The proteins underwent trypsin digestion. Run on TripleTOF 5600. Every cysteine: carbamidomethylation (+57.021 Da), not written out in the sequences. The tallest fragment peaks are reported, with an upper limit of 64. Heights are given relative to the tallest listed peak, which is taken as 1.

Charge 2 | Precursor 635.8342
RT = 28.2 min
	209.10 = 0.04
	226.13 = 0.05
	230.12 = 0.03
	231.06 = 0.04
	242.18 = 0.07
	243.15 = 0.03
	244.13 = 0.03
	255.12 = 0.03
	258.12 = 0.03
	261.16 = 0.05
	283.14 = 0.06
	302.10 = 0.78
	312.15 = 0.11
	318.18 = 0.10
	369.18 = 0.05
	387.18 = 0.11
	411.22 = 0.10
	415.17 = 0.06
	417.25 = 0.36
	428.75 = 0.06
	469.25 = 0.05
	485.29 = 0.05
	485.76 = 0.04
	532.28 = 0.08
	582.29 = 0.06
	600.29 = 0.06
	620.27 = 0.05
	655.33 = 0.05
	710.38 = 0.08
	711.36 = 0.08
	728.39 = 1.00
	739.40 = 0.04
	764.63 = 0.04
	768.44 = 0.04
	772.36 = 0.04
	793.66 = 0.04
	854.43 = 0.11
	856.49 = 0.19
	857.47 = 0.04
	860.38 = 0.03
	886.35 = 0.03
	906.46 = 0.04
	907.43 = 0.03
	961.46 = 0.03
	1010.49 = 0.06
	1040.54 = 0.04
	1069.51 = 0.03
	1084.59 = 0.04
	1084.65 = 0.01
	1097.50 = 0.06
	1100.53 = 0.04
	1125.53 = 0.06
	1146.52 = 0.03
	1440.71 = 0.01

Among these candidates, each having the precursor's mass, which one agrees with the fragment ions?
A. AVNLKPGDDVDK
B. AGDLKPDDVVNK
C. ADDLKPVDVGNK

Answer: C, ADDLKPVDVGNK. Tally of matched b and y ions: 0 for A, 0 for B and 11 for C.

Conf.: 99%
Assigned peaks:
- 318.18: y3
- 417.25: y4
- 532.28: y5
- 728.39: y7
- 856.49: y8
- 428.75: y8²⁺
- 485.29: y9²⁺
- 1084.59: y10
- 302.10: b3
- 739.40: b7
- 854.43: b8
- 243.15: y2-H2O
- 710.38: y7-H2O
- 711.36: y7-NH3
- 312.15: b6-NH3²⁺
- 242.18: internal LK
- 411.22: internal PVDV
- 582.29: internal PVDVGN